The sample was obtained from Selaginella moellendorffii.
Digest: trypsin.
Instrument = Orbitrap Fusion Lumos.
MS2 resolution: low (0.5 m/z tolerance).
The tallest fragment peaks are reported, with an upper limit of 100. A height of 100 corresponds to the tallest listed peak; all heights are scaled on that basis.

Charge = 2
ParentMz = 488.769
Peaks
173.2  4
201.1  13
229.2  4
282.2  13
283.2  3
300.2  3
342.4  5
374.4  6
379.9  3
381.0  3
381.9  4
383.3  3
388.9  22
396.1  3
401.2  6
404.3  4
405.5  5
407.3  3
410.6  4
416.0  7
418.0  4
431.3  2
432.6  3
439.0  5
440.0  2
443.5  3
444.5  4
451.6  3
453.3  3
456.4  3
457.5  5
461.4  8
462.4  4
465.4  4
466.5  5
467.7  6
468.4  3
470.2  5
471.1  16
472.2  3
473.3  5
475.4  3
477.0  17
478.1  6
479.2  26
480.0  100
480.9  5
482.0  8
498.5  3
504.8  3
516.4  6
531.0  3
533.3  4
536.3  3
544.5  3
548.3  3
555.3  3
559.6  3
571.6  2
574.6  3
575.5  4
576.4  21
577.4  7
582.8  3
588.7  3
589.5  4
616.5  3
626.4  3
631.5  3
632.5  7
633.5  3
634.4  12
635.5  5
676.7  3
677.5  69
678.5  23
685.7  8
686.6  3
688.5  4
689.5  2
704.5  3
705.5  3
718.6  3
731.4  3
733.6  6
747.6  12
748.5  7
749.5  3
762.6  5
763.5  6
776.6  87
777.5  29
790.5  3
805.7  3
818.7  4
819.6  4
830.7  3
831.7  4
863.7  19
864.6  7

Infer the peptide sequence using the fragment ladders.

Given a precursor m/z of 488.769 and a charge of 2+, the neutral mass equals 975.523 Da.

The y ladder begins at 19.018 (water plus a proton) and is read from the C-terminus:
y 374.4: +355.4 = unidentified residues
y 461.4: +87.0 = S
y 576.4: +115.0 = D
y 677.5: +101.1 = T
y 776.6: +99.1 = V
y 863.7: +87.1 = S
Delta mass, final y ion to intact peptide (MH+): 112.8 = L/I

b ions in order from the N-terminus, measured from a proton (1.007):
b2 201.1: +200.1 = a gap, perhaps A + E, or C + P, or L/I + S, or T + V
b3 300.2: +99.1 = V
b5 516.4: +216.2 = a gap, perhaps C + L/I, or D + T, or E + S

Reading, N- to C-terminus: LSVTDS<gap 355.4> (unresolved stretches are given as masses). Read L as L or I.

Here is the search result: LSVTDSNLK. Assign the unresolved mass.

The gap of 355.4 is NLK, calculated 355.222.
Total: 975.524 Da calculated, 975.523 Da from the precursor.

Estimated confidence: confident, 99%
Fragment annotation: 374.4 y3 | 461.4 y4 | 576.4 y5 | 677.5 y6 | 776.6 y7 | 388.9 y7++ | 863.7 y8 | 201.1 b2 | 300.2 b3 | 516.4 b5 | 282.2 b3-H2O | 383.3 b4-H2O | 480.0 precursor-H2O++ | 577.4 y5 iso1 | 678.5 y6 iso1 | 777.5 y7 iso1 | 864.6 y8 iso1